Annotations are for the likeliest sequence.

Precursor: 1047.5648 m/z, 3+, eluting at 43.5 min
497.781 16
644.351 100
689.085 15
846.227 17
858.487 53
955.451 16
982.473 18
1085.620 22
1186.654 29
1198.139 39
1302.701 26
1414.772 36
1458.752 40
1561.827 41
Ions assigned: {"644.35": "y6", "858.49": "y8", "1085.62": "y10", "1186.65": "y11", "1414.77": "y13", "1561.83": "y14"}
Putative peptide: LITYGTVM(ox)GGLLSEKFLDTNLTIPFAGPR
How sure: 60%
Other possibilities: other, 40%
Measured neutral mass: 3139.673 Da

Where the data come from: Source organism: Arabidopsis thaliana. The protein sample was treated with trypsin for digestion. Source instrument: Q Exactive.